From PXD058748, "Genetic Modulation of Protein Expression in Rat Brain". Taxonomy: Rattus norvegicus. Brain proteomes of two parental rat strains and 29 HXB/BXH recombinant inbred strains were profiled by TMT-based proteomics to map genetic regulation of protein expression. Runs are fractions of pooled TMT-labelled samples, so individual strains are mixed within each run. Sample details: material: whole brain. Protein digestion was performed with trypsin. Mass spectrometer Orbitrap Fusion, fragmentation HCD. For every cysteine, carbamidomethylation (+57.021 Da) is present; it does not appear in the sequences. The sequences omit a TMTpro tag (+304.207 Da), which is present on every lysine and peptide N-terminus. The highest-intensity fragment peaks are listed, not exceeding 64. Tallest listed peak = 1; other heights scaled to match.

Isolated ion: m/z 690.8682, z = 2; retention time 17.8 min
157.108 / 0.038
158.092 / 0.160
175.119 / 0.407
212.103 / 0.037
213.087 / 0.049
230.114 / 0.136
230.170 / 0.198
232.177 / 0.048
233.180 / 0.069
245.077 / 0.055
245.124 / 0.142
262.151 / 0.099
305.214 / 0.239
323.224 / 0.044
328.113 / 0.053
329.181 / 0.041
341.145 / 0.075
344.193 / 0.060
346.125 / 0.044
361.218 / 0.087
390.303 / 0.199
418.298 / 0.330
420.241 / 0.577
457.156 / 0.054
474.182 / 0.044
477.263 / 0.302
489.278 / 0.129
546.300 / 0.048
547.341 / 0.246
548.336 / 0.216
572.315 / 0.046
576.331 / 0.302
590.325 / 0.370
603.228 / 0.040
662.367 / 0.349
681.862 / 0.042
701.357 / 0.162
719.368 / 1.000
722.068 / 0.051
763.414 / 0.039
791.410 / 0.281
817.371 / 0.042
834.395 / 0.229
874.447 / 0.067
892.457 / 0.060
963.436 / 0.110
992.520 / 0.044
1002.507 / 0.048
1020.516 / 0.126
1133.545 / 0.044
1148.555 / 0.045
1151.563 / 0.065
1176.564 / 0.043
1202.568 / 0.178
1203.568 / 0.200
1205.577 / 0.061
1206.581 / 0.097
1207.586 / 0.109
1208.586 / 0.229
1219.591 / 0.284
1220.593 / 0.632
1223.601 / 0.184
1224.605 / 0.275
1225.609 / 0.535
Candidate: IEDETQVSR
Reliability: 99%
Lower-ranked matches: none in contention
Elemental formula: C51[13C]7H98N14[15N]2O22
Calculated mass: 1379.7217 Da
Stretches of unproven order: none
Ions assigned:
y1	175.119
y2	262.151
y3	361.218
y4	489.278
y5	590.325
y6	719.368
y7	834.395
y8	963.436
b1	418.298
b2	547.341
b3	662.367
b4	791.410
b5	892.457
b6	1020.516
y1-H2O	157.108
y1-NH3	158.092
y2-NH3	245.124
y3-NH3	344.193
y5-H2O	572.315
y6-H2O	701.357
y7-NH3	817.371
b5-H2O	874.447
b6-H2O	1002.507
a1	390.303
a4	763.414
a6	992.520
p-H2O++	681.862
internal-TQ-H2O	212.103
internal-TQ	230.114
internal-ED	245.077
internal-DET-H2O	328.113
internal-TQV	329.181
internal-DET	346.125
internal-DETQ	474.182
whole tag	305.214